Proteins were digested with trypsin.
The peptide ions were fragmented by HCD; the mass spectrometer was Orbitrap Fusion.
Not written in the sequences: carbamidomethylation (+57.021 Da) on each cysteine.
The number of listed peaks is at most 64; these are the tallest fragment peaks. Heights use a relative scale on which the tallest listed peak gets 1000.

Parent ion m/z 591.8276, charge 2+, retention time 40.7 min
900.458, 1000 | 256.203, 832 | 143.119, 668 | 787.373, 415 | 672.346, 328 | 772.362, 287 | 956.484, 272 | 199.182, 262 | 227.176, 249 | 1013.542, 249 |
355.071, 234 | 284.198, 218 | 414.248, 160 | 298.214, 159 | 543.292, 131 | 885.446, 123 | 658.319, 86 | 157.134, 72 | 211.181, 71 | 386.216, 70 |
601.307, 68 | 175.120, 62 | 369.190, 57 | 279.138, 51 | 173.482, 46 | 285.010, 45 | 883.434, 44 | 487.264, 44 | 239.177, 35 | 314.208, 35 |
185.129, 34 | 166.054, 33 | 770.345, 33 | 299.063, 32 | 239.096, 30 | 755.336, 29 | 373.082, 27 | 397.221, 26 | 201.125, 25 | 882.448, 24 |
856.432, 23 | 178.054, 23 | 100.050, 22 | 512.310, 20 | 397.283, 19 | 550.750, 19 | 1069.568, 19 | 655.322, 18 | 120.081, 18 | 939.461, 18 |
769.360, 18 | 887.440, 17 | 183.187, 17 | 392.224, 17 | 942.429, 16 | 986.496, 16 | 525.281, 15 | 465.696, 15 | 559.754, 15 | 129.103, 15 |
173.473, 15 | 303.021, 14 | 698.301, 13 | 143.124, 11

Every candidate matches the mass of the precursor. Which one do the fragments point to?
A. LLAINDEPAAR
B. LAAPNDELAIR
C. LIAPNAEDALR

Candidate A. The matched b and y ions number 10 for A, 3 for B and 6 for C.

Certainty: high
Marked peaks:
175.120,y1+
199.182,a2+
227.176,b2+
298.214,b3+
397.221,y4-NH3+
414.248,y4+
525.281,y5-H2O+
543.292,y5+
658.319,y6+
755.336,y7-NH3+
772.362,y7+
885.446,y8+
939.461,y9-NH3+
956.484,y9+
1069.568,y10+